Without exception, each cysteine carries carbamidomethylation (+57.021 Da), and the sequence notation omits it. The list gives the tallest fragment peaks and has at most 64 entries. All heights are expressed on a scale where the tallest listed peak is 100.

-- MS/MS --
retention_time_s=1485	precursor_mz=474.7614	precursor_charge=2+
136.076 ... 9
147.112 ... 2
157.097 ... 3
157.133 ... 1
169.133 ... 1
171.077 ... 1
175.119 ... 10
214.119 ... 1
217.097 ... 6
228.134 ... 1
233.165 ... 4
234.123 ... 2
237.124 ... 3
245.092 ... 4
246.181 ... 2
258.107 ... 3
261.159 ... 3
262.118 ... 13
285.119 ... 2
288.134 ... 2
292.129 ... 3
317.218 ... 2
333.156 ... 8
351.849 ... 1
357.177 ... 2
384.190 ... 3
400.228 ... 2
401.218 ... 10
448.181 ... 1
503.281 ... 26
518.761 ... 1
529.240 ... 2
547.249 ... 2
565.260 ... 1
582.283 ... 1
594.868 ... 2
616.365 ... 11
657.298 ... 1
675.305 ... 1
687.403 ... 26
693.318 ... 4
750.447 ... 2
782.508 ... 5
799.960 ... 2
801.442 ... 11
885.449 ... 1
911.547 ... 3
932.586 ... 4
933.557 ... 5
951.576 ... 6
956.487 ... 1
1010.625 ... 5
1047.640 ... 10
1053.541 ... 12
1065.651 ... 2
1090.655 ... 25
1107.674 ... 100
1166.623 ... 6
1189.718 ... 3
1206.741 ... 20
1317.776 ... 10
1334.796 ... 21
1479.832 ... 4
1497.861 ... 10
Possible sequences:
1. FNAIGEAVK (0.99)
Modified residues: none
Calculated monoisotopic mass: 947.5076 Da
Mass error: +0.6 ppm
Bonds covered: 7 of 8
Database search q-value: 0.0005
Observed mass: 947.508 Da
Ions assigned: 147.112 [y1], 246.181 [y2], 317.218 [y3], 503.281 [y5], 616.365 [y6], 687.403 [y7], 801.442 [y8], 262.118 [b2], 333.156 [b3], 245.092 [b2-NH3], 234.123 [a2], 258.107 [internal-GEA], 357.177 [internal-GEAV]

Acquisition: The enzyme used for digestion was trypsin. The peptides were measured on Q Exactive Plus.